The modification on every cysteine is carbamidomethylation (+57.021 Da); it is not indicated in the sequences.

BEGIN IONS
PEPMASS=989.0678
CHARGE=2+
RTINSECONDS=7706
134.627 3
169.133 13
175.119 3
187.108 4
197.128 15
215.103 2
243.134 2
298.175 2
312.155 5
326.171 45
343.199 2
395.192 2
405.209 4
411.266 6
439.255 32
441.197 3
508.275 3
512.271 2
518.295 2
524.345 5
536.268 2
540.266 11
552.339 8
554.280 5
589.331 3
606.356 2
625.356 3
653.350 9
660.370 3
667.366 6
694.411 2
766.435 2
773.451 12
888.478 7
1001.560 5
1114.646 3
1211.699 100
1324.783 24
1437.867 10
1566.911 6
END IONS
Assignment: DVPVEILPLLDLAAITER
Assignment confidence: 99%
Chemical formula: C90H153N21O28
Intensity explained: 89%
Precursor neutral mass: 1976.121 Da
Order not fixed by the main ion series: D1-V2, T16-E17
Fragment matches:
ion	m/z
y11	1211.699
internal PVE	326.171
internal PVEI	439.255
y12	1324.783
internal VP	197.128
internal VP-CO	169.133
y7	773.451
b5	540.266
y13	1437.867
b6	653.350
internal PVEIL	552.339
y8	888.478
y14	1566.911
b3	312.155
y9	1001.560
y3	405.209
a2	187.108
y1	175.119
y10	1114.646
y5	589.331
a6	625.356
y6	660.370
b7	766.435
b2	215.103
internal EI	243.134
a5	512.271
y4	518.295
y11^2	606.356

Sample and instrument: Species: Helicobacter cinaedi CCUG 18818 = ATCC BAA-847. The sample was digested using trypsin. Note that the instrument was Q Exactive HF.